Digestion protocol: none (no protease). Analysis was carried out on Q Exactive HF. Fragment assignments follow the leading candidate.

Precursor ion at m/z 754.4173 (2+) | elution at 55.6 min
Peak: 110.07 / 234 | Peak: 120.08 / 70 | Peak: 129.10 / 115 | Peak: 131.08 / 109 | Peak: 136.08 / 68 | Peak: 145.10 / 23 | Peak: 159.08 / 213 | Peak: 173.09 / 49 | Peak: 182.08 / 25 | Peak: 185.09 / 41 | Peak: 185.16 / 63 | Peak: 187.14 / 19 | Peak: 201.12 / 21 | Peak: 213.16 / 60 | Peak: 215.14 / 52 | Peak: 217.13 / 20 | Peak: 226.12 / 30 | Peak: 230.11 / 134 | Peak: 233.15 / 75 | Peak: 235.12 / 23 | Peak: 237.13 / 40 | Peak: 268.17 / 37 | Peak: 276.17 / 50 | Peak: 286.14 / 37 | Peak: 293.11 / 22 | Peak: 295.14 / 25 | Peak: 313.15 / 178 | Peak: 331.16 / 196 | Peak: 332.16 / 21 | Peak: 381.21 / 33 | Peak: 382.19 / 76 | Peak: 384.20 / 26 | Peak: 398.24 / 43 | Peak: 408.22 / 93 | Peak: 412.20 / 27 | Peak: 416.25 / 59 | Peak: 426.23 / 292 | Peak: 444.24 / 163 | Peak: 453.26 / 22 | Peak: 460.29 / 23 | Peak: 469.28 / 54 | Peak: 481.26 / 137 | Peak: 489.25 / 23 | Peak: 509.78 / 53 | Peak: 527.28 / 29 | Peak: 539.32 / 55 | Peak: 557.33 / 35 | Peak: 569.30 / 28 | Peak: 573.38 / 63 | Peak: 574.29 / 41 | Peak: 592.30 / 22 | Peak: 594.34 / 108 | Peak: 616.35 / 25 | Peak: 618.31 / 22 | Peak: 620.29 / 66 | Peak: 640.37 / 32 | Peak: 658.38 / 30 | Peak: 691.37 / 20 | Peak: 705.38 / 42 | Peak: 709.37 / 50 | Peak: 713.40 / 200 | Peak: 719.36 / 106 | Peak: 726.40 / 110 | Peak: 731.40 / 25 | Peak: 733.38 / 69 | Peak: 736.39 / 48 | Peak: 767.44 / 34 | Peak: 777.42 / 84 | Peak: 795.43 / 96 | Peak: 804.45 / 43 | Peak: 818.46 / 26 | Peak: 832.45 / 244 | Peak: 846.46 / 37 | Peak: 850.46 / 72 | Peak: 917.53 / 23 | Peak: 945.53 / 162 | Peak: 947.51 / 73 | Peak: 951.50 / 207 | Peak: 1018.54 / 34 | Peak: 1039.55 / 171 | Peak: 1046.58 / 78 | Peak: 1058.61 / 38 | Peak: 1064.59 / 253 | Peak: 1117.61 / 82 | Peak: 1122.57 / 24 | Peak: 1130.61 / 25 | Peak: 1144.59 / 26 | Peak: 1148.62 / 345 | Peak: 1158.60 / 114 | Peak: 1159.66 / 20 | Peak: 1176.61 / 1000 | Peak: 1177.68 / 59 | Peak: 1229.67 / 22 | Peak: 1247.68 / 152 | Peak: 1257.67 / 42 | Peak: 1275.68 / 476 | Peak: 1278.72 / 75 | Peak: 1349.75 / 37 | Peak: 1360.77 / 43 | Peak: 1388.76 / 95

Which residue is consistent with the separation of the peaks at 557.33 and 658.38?
Delta = 101.05; match: threonine (T) (residue mass 101.05).

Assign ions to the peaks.
233.15 -> y2 +IT, 469.28 -> y4 +HV, 616.35 -> y5 +F, 713.40 -> y6 +P, 850.46 -> y7 +H, 951.50 -> y8 +T, 1064.59 -> y9 +I, 1177.68 -> y10 +L, 1278.72 -> y11 +T, 1349.75 -> y12 +A, 159.08 -> b2 +SA, 230.11 -> b3 +A, 331.16 -> b4 +T, 444.24 -> b5 +L, 557.33 -> b6 +I, 658.38 -> b7 +T, 795.43 -> b8 +H, 1039.55 -> b10 +PF, 1176.61 -> b11 +H, 1275.68 -> b12 +V, 1388.76 -> b13 +I, 215.14 -> y2-18, 832.45 -> y7-18, 1046.58 -> y9-18, 1159.66 -> y10-18, 313.15 -> b4-18, 426.23 -> b5-18, 539.32 -> b6-18, 640.37 -> b7-18, 777.42 -> b8-18, 1158.60 -> b11-18, 1257.67 -> b12-18, 131.08 -> a2, 416.25 -> a5, 767.44 -> a8, 1148.62 -> a11, 1247.68 -> a12, 1360.77 -> a13, 145.10 -> int AT-28, 173.09 -> int AT, 185.16 -> int VI-28, 213.16 -> int VI, 235.12 -> int HP, 237.13 -> int HV, 382.19 -> int HPF, 384.20 -> int FHV, 481.26 -> int PFHV, 594.34 -> int PFHVI, 110.07 -> Imm-H, 120.08 -> Imm-F

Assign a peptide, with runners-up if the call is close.
SAATLITHPFHVIT
Match confidence: confident
Runners-up: none found

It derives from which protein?
Mitochondrial carrier homolog 2 (MTCH2, Q9Y6C9, Homo sapiens), residues 132 to 145.

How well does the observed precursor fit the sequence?
By calculation the m/z is 754.4170, which means an error of +0.4 ppm.